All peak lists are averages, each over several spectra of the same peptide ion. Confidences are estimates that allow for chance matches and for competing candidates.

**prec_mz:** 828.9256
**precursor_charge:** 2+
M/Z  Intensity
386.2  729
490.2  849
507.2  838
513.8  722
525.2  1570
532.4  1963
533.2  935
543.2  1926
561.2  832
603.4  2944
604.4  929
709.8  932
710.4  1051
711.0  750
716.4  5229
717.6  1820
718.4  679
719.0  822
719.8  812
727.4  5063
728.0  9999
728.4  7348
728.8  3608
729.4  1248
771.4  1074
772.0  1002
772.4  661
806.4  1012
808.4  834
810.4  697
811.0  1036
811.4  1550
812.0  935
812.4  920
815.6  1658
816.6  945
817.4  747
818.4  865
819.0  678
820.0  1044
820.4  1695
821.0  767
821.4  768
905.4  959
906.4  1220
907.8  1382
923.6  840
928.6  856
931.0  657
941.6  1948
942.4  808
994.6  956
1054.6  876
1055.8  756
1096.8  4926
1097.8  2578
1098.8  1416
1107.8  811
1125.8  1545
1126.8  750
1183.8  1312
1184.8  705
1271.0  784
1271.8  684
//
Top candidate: DSPSSSPALVLAEQQK (99%)
Monoisotopic mass: 1655.8366 Da
Share of listed intensity explained: 46%
Bonds covered: 9 of 15
Order not fixed by the main ion series: D1-S2, P3-S4, P7-A8, E13-K16
Peak identities: 728.0 y(14)++, 716.4 y(6), 1096.8 y(10), 603.4 y(5), 1097.8 y(10) isotope, 532.4 y(4), 941.6 b(10), 717.6 y(6) isotope, 815.6 y(7), 1125.8 b(12), 1183.8 y(11), 820.0 precursor-H2O++, 816.6 y(7) isotope, 604.4 y(5) isotope, 1054.6 b(11), 928.6 y(8), 923.6 b(10)-H2O, 561.2 b(6), 942.4 b(10) isotope, 1271.0 y(12), 1126.8 b(12) isotope, 1184.8 y(11) isotope, 1271.8 y(12) isotope

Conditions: This one is from Danio rerio. Fragmentation method: CID. Fragments were measured at unit resolution, so match them within 0.5 m/z.